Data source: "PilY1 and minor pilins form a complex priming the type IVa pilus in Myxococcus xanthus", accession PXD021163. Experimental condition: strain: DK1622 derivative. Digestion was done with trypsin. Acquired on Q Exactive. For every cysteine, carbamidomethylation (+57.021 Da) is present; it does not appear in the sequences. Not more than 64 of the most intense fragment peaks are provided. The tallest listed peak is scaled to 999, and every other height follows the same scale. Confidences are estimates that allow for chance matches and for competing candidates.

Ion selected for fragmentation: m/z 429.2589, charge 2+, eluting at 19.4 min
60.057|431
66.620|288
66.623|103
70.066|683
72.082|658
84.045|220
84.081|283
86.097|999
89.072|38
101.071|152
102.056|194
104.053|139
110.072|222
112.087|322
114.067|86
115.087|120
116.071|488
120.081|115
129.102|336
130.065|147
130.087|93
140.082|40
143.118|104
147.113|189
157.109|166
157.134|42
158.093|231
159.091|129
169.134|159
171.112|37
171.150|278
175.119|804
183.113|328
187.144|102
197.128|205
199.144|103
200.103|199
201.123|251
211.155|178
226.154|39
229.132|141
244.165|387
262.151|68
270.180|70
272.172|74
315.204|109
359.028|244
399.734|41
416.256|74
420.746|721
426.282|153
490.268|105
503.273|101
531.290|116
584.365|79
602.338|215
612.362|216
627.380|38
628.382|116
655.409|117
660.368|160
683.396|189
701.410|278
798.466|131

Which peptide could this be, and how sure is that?
RVVAWAR (0.99)

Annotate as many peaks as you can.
{"175.119": "y1", "503.273": "y4", "602.338": "y5", "701.410": "y6", "426.282": "b4", "612.362": "b5", "683.396": "b6", "157.109": "y1-H2O", "158.093": "y1-NH3", "229.132": "y2-NH3", "584.365": "a5", "420.746": "precursor-NH3 2+", "270.180": "VVA internal", "72.082": "imm. V", "112.087": "imm. R-NH3", "159.091": "imm. W"}